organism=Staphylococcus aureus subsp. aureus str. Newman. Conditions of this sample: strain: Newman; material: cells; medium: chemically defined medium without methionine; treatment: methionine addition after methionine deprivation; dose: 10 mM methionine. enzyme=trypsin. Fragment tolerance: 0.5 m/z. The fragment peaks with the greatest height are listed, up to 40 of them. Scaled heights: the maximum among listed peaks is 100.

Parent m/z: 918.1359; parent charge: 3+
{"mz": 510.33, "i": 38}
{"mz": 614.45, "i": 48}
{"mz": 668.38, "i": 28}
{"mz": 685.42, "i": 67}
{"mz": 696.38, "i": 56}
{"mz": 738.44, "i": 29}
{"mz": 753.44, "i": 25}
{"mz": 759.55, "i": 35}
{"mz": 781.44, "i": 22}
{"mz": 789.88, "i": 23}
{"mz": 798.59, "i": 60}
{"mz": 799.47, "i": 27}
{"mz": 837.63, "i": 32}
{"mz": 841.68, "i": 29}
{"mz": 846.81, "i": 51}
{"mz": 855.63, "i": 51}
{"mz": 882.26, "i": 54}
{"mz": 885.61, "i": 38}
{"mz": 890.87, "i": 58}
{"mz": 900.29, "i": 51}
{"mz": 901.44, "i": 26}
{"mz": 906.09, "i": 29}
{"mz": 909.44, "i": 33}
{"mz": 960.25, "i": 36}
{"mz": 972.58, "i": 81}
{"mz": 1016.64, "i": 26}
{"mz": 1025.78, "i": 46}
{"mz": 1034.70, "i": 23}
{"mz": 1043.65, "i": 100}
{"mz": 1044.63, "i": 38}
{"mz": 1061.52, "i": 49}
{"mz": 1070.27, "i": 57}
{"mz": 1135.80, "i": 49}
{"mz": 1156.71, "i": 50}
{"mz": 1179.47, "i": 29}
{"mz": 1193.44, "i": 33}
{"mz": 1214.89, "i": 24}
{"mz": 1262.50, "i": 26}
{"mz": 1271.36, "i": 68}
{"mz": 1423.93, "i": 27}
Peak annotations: y11 1043.65, y10 972.58, b25^2 1271.36, y7 685.42, y8 798.59, b17^2 890.87, b21^2 1070.27, b16^2 855.63, y12 1156.71, b22^2 1135.80, y6 614.45, y9 885.61, y11 M+1 1044.63, b7 738.44, b23^2 1179.47, y7-NH3 668.38, y8 M+1 799.47, b25-H2O^2 or b25-NH3^2 1262.50, b24^2 1214.89, b20^2 1034.70, b15-H2O^2 789.88, y8-NH3 781.44
Likeliest peptide: DK(+8)ATSNIC(cam)SNQALNALASSIAMSALGK(+8) 0.90
Mods: a heavy SILAC label on K2, carbamidomethylation on C8 and a heavy SILAC label on K27
Theoretical neutral mass: 2751.3866 Da
Mass error: -0.3 ppm
Explained intensity: 60%
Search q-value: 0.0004
Neutral mass: 2751.386 Da